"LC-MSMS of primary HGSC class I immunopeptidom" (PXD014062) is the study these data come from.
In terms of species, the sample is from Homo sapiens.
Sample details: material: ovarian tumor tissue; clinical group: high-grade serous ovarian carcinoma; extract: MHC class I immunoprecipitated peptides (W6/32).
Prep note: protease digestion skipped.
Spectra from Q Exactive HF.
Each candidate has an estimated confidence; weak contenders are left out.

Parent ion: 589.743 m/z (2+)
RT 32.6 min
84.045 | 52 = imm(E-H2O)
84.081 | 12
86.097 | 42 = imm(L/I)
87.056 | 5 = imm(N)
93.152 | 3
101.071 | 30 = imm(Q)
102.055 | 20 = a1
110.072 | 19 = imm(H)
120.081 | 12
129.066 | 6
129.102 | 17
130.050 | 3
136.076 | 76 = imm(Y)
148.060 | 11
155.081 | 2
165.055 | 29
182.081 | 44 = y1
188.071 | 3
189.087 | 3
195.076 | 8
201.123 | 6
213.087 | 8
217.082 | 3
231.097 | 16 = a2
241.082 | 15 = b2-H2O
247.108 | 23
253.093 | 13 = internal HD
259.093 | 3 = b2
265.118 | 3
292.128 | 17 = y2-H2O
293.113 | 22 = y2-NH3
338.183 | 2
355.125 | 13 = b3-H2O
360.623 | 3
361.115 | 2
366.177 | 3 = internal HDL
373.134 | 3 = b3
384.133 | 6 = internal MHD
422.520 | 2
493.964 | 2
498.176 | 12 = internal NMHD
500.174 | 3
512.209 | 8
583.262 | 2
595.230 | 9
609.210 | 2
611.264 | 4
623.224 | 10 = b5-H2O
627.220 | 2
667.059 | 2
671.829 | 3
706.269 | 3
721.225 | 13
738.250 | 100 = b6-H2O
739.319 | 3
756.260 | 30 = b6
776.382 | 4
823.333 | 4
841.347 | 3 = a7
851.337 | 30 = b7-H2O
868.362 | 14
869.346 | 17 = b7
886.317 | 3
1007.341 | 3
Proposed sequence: EENMHDLQY (99%)
Chemical formula: C49H71N13O19S; Theoretical neutral mass: 1177.4710 Da; Neutral mass: 1177.471 Da; Order taken from the database: M4-D6